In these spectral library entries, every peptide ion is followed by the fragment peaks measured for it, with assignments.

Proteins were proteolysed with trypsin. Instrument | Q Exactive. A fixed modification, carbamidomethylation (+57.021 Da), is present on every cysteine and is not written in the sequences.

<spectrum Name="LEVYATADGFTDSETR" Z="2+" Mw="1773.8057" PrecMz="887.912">
<MZ>129.103 136.076 173.092 175.119 185.129 201.124 207.114 215.139 226.119 229.120 235.109 235.144 243.134 263.139 276.167 314.172 318.146 334.177 336.156 342.203 348.193 368.219 374.173 392.182 393.533 393.564 393.606 413.242 445.210 477.236 477.272 492.243 561.344 578.282 607.271 708.317 758.335 773.370 855.382 865.894 891.410 894.395 912.407 978.469 1009.412 1010.420 1020.485 1027.434 1056.575 1057.588 1098.473 1133.574 1156.491 1181.507 1199.516 1245.096 1252.550 1270.559 1347.667 1415.610 1433.618 1532.684 1574.117 1574.367</MZ>
<rel>17 139 21 81 31 14 19 224 21 28 61 75 715 98 146 32 37 18 21 205 19 15 20 24 17 24 15 15 13 37 17 361 17 15 23 195 13 15 107 13 19 24 999 23 16 44 16 557 14 15 611 26 26 34 902 17 137 745 17 27 474 114 54 47</rel>
<annotation>"" "immonium Y" "internal-AT" "y1" "" "internal-EV-CO" "internal-YA-CO" "a2" "" "internal-EV" "internal-YA" "internal-VY-CO" "b2" "internal-VY" "y2" "" "internal-YAT-H2O" "internal-VYA" "internal-YAT" "b3" "" "" "internal-EVY-H2O" "internal-EVY" "" "" "" "" "" "" "" "y4" "" "" "y5" "y6" "y14-NH3^2" "" "y7" "" "" "y8-H2O" "y8" "" "" "" "" "y9" "" "" "y10" "" "" "y11-H2O" "y11" "" "y12-H2O" "y12" "" "y13-H2O" "y13" "y14" "" ""</annotation>
</spectrum>
Estimated probability: 99%

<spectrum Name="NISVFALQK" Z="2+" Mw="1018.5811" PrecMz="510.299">
<MZ>72.082 74.061 80.193 84.045 84.081 86.097 88.040 101.072 102.055 120.081 127.087 129.103 130.086 136.076 141.102 147.113 155.118 157.134 159.113 173.092 175.120 183.113 185.129 185.165 187.108 197.129 199.181 200.140 204.134 211.108 213.160 219.113 219.136 228.135 240.135 242.150 244.166 257.161 258.145 275.172 284.125 297.156 298.213 318.182 332.198 334.177 387.203 387.566 388.256 405.214 459.295 500.287 512.255 518.297 595.362 606.362 655.276 697.365 705.430 792.461 810.449 914.465 915.531 1019.590</MZ>
<rel>251 38 42 56 141 999 133 41 32 164 34 194 43 74 77 76 140 29 31 53 37 130 55 68 53 26 34 706 26 33 39 44 101 102 37 49 31 56 101 82 41 38 42 33 28 120 50 27 98 180 83 52 89 36 33 138 37 58 42 315 44 56 32 47</rel>
<annotation>"immonium V" "" "" "immonium Q-NH3" "immonium K-NH3" "immonium L/I" "" "immonium Q" "" "immonium F" "" "y1-H2O" "y1-NH3" "" "" "y1" "" "internal-AL-CO" "internal-SV-CO" "" "" "" "internal-AL" "" "internal-SV" "" "" "a2" "" "b2-NH3" "" "internal-FA" "" "b2" "" "internal-LQ" "" "y2-H2O" "y2-NH3" "y2" "" "b3-H2O" "" "internal-VFA" "internal-FAL" "internal-SVF" "" "" "y3" "internal-SVFA" "y4" "" "" "" "" "y5" "" "" "y6" "y7" "" "" "" "prec"</annotation>
</spectrum>
Estimated probability: 99%